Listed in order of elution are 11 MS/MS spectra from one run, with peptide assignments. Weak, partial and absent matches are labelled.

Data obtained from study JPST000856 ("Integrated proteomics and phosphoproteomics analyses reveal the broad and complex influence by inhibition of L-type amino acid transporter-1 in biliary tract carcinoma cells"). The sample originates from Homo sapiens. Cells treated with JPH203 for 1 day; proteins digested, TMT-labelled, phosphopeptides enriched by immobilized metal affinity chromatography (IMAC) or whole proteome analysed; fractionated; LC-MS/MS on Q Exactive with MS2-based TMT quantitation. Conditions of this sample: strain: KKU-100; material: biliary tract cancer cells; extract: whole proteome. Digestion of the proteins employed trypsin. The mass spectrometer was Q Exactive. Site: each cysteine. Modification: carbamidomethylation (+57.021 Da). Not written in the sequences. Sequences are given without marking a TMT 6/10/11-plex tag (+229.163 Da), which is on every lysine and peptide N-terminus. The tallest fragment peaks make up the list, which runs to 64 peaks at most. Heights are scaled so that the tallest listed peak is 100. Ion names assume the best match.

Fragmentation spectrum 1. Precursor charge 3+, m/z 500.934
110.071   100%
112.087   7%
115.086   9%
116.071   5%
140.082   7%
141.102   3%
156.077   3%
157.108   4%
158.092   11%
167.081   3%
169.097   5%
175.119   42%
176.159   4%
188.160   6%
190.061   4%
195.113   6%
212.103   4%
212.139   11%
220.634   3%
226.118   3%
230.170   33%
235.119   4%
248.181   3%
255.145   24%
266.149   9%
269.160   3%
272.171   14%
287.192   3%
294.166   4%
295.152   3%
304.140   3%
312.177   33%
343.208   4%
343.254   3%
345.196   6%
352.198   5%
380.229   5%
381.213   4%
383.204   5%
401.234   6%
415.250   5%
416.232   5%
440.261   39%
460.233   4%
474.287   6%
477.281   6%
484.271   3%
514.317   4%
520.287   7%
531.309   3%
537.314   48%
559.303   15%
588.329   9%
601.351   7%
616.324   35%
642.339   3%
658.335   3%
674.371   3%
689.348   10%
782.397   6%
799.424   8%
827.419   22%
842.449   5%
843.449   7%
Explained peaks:
mz,ion
110.07,imm(H)
112.09,imm(R-NH3)
141.10,internal PA-CO
157.11,y1-H2O
158.09,y1-NH3
169.10,internal PA
175.12,y1
195.11,internal PP
212.10,internal PN
220.63,y4^2
230.17,intact tag
235.12,internal HP
255.15,y2-NH3
266.15,internal PPA
269.16,y5^2
272.17,y2
287.19,b1
343.21,y3
401.23,b3
440.26,y4
484.27,b4-H2O
520.29,y5-NH3
531.31,a5
537.31,y5
559.30,b5
588.33,a6
616.32,b6
674.37,y6
799.42,a8
827.42,b8
Possible identities: {"GGGTGGPNHPPAPR": "confident"}
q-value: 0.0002

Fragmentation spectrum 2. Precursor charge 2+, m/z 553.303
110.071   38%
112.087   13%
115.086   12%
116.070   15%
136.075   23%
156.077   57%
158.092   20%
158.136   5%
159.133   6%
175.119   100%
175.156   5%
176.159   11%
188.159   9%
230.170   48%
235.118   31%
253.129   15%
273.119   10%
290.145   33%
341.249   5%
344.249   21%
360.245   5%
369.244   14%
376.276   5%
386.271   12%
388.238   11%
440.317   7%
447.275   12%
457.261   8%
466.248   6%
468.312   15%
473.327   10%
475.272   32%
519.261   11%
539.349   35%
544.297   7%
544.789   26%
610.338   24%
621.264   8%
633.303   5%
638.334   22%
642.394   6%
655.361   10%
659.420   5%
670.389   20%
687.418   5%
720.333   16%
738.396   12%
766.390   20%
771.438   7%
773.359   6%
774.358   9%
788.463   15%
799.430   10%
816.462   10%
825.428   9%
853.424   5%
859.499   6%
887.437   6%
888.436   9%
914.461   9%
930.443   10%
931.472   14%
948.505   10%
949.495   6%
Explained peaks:
mz,ion
112.09,imm(R-NH3)
158.09,y1-NH3
175.12,y1
230.17,intact tag
273.12,y2-NH3
290.15,y2
386.27,b1
466.25,b6^2
468.31,b2-NH3
539.35,b3-NH3
544.30,p-H2O^2
544.79,p-NH3^2
621.26,y5
659.42,a4
670.39,b4-NH3
687.42,b4
720.33,y6
788.46,a5
799.43,b5-NH3
816.46,b5
914.46,b6-NH3
Possible identities: {"RVAMEDR": "confident"}
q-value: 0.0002

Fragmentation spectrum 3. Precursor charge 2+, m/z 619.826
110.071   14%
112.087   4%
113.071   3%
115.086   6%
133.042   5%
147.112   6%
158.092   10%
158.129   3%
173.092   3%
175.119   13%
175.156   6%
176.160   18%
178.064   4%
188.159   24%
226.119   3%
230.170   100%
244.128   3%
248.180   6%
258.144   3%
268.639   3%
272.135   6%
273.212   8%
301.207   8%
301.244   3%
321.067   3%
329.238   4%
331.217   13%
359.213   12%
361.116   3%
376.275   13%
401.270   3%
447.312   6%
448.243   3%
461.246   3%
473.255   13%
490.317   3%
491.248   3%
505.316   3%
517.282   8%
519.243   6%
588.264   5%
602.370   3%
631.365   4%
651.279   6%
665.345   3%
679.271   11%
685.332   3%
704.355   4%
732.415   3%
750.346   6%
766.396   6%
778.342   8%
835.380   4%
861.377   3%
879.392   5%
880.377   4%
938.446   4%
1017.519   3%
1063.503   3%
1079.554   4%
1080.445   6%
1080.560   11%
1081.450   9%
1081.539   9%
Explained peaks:
mz,ion
133.04,imm(C(cam))
230.17,intact tag
273.21,a1
301.21,b1
376.28,y1
473.26,b3
505.32,y2
665.35,y3
766.40,y4
938.45,y6
Possible identities: {"AGDTCEK": "fairly confident"}
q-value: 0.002
Another precursor seems to contribute: ECCVTAGGR (2+, m/z 619.79): y1 175.12, y5 461.25, b2 519.24, b3 679.27, b4 778.34, b5 879.39, y8 880.38

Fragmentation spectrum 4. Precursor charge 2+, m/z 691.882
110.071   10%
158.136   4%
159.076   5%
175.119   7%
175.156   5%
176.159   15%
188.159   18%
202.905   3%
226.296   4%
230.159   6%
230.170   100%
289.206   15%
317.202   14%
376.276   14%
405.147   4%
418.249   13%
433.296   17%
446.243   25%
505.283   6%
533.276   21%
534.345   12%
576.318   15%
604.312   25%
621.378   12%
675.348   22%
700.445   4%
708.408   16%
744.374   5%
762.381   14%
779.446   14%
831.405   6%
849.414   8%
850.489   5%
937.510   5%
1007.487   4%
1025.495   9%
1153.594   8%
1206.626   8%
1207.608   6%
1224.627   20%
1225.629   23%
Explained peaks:
mz,ion
159.08,internal SA
230.17,intact tag
289.21,a1
317.20,b1
376.28,y1
418.25,a2
433.30,y2
446.24,b2
505.28,a3
533.28,b3
534.35,y3
576.32,a4
604.31,b4
621.38,y4
675.35,b5
708.41,y5
744.37,b6-H2O
762.38,b6
779.45,y6
831.41,b7-H2O
849.41,b7
850.49,y7
937.51,y8
1007.49,b9
Possible identities: {"SESAASSTGK": "confident"}
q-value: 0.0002

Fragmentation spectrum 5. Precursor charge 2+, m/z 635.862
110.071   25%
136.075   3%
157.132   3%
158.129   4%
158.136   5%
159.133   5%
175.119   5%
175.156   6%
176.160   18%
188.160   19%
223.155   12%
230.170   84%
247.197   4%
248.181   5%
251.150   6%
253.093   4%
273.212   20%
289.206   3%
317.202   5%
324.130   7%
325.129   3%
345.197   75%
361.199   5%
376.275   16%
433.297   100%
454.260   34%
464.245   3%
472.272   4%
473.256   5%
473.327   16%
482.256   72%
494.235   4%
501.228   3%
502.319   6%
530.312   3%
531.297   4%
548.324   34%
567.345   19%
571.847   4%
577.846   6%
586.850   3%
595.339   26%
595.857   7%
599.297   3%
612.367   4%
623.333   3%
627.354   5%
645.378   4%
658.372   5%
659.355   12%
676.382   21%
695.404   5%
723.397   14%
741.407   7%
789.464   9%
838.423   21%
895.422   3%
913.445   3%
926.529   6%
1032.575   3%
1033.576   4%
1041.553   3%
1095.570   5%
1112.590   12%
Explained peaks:
mz,ion
110.07,imm(H)
223.16,internal HI-CO
230.17,intact tag
251.15,internal HI
317.20,a1
345.20,b1
376.28,y1
433.30,y2
454.26,a2
464.25,b2-H2O
482.26,b2
494.24,internal HINE
567.35,a3
595.34,b3
627.35,p-NH3^2
658.37,y4-H2O
659.36,y4-NH3
676.38,y4
789.46,y5
838.42,b5
926.53,y6
Possible identities: {"DHINEGK": "leaning"}

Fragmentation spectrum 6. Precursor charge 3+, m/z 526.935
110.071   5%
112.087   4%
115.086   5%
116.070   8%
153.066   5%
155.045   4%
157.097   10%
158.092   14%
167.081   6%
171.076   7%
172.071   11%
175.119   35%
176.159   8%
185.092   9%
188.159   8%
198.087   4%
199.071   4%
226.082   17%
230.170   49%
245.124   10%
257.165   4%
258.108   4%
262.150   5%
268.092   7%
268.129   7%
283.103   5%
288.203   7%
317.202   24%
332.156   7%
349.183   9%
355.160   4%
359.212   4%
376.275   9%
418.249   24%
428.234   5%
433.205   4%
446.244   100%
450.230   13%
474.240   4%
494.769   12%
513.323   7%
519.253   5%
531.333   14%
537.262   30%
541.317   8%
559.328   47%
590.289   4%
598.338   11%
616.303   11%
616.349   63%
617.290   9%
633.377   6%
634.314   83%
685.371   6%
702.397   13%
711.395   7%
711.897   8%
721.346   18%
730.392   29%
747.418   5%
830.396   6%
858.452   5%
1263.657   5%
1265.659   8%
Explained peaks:
mz,ion
112.09,imm(R-NH3)
157.10,internal SP-CO
158.09,y1-NH3
167.08,internal SP-H2O
172.07,internal GN
175.12,y1
185.09,internal SP
230.17,intact tag
245.12,y2-NH3
262.15,y2
317.20,b1
332.16,y3-NH3
349.18,y3
418.25,a2
428.23,b2-H2O
433.21,y4-NH3
446.24,b2
450.23,y4
519.25,y5-H2O
531.33,a3
537.26,y5
541.32,b3-H2O
559.33,b3
598.34,b4-H2O
616.30,y6-H2O
616.35,b4
617.29,y6-NH3
634.31,y6
702.40,a5
721.35,y7
730.39,b5
858.45,b6
Possible identities: {"SELGNQSPSTSSR": "confident"}
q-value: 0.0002

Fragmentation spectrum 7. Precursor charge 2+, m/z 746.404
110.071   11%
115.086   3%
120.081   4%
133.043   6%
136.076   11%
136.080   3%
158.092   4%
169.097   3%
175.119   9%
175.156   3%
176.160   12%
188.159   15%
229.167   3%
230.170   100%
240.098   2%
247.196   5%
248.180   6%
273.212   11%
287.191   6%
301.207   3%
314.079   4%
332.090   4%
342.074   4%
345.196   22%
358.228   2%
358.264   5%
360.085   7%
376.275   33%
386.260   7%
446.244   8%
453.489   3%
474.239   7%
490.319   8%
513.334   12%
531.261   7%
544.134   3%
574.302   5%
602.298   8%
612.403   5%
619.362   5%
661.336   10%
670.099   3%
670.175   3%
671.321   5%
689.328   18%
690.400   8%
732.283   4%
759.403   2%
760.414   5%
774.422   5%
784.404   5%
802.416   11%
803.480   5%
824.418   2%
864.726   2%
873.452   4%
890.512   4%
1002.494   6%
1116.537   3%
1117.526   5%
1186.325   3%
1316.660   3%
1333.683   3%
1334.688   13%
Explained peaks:
mz,ion
230.17,intact tag
345.20,b1
358.26,y1-H2O
376.28,y1
446.24,a2
474.24,b2
490.32,y2
531.26,b3
574.30,a4
602.30,b4
619.36,y3
661.34,a5
671.32,b5-H2O
689.33,b5
690.40,y4
774.42,a6
784.40,b6-H2O
802.42,b6
803.48,y5
873.45,b7
890.51,y6
1002.49,b8
1116.54,b9
Possible identities: {"DEGASLAENK": "confident"}
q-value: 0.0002

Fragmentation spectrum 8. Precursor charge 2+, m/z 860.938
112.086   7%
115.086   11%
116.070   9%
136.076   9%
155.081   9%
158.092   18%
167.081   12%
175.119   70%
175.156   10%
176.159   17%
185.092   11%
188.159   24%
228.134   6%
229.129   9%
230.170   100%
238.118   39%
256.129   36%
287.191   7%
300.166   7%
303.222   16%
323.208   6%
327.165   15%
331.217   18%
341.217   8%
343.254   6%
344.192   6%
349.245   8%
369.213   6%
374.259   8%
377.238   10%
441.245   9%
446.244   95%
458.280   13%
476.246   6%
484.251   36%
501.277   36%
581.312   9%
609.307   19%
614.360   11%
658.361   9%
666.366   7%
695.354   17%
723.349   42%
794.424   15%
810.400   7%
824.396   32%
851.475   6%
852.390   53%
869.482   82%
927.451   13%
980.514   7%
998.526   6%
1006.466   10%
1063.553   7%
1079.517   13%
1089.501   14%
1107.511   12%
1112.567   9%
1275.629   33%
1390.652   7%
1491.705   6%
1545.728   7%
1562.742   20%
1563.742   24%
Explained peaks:
mz,ion
112.09,imm(R-NH3)
136.08,imm(Y)
155.08,internal PG
158.09,y1-NH3
167.08,internal PS-H2O
175.12,y1
185.09,internal PS
229.13,y2-NH3
230.17,intact tag
238.12,internal PGT-H2O
256.13,internal PGT
300.17,y3-NH3
303.22,a1
327.17,internal PSAA
331.22,b1
369.21,internal PGTI
446.24,b2
484.25,y5-NH3
501.28,y5
581.31,a3
609.31,b3
614.36,y6
695.35,a4
723.35,b4
824.40,a5
851.48,y9-H2O
852.39,b5
869.48,y9
980.51,y10-H2O
998.53,y10
1006.47,b7
1079.52,a8
1089.50,b8-H2O
1107.51,b8
1112.57,y11
1275.63,y12
1390.65,y13
Possible identities: {"TDYNEPGTIPSAAR": "confident"}
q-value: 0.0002

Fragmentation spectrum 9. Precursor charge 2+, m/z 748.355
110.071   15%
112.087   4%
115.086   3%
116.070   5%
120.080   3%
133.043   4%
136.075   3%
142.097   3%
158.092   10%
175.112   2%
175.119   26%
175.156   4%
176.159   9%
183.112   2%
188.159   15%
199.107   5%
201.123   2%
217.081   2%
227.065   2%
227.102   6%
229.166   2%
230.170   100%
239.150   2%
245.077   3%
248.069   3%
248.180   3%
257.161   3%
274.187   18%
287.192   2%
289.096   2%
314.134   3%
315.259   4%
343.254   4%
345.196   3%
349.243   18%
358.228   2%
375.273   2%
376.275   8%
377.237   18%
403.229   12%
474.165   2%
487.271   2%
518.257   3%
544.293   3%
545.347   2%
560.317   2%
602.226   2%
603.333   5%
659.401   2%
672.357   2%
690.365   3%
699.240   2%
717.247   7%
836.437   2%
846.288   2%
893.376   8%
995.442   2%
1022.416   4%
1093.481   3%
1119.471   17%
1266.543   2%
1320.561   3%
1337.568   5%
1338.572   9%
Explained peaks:
mz,ion
112.09,imm(R-NH3)
120.08,imm(F)
133.04,imm(C(cam))
158.09,y1-NH3
175.12,y1
230.17,intact tag
257.16,y2-NH3
274.19,y2
314.13,internal PES
349.24,a1
377.24,b1
403.23,y3
474.17,internal PESC
518.26,y4
602.23,internal PESCQ
603.33,b3
672.36,b4-H2O
690.37,b4
717.25,internal PESCQD
893.38,y7
1022.42,y8
1093.48,b7
1119.47,y9
Possible identities: {"FPESCQDEVR": "confident"}
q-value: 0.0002

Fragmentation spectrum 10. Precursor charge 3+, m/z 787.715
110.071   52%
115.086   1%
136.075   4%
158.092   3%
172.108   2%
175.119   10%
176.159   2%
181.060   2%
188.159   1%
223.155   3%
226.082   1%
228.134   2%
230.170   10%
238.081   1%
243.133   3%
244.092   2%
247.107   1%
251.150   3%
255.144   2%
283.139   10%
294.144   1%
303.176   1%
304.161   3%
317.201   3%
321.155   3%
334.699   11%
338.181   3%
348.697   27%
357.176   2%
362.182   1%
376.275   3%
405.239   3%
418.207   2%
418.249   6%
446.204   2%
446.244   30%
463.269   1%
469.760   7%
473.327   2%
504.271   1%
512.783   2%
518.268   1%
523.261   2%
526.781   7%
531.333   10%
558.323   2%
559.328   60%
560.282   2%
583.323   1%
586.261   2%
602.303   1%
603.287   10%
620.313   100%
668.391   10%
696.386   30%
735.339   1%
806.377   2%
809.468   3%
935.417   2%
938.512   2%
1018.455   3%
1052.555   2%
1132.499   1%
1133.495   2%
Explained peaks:
mz,ion
110.07,imm(H)
136.08,imm(Y)
158.09,y1-NH3
175.12,y1
223.16,internal LH-CO
226.08,internal EN-H2O
228.13,internal NL
230.17,intact tag
243.13,internal EL
244.09,internal EN
251.15,internal LH
283.14,internal PGQ
317.20,b1
321.16,y2-NH3
338.18,y2
348.70,b4^2
357.18,internal IEN
405.24,b5^2
418.25,a2
446.20,internal PGQY
446.24,b2
469.76,b6^2
518.27,b7-NH3^2
523.26,y4
526.78,b7^2
531.33,a3
559.33,b3
583.32,b8^2
603.29,y5-NH3
620.31,y5
668.39,a4
696.39,b4
735.34,y6
806.38,y7
809.47,b5
935.42,y8
938.51,b6
1018.46,y9-CH4SO
1052.56,b7
1132.50,y10-CH4SO
Possible identities: {"SELHIENLNM(+15.99)EADPGQYR": "confident"}
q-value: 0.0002

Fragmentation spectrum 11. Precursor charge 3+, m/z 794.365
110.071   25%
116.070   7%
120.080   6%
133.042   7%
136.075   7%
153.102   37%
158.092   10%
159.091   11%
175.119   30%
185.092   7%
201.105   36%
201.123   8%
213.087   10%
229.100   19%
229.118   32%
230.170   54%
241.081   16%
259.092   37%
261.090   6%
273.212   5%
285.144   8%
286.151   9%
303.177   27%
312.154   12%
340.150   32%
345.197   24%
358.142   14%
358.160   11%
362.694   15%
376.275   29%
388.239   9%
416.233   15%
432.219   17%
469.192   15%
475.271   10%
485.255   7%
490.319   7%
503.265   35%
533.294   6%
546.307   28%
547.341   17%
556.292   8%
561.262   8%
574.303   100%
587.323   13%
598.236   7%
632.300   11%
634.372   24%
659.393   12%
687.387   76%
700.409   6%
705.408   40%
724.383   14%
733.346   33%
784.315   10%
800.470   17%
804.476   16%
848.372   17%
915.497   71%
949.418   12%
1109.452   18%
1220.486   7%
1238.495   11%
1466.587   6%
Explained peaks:
mz,ion
133.04,imm(C(cam))
158.09,y1-NH3
175.12,y1
185.09,internal DP-CO
201.11,internal PM-CO
201.12,internal LD-CO
213.09,internal DP
229.10,internal PM
229.12,internal LD
230.17,intact tag
241.08,internal EE-H2O
259.09,internal EE
261.09,internal ME
286.15,y2-NH3
303.18,y2
345.20,b1
358.14,internal PME
388.24,a2
416.23,b2
432.22,y3
475.27,a3
485.26,b3-H2O
503.27,b3
546.31,a4
556.29,b4-H2O
561.26,y4
574.30,b4
632.30,y5
659.39,a5
687.39,b5
733.35,y6
800.47,b6
848.37,y7
915.50,b7
949.42,y8
1109.45,y9
1220.49,y10-H2O
1238.50,y10
1466.59,y12
Possible identities: {"DASALLDPMECTDTAEEQR": "confident"}
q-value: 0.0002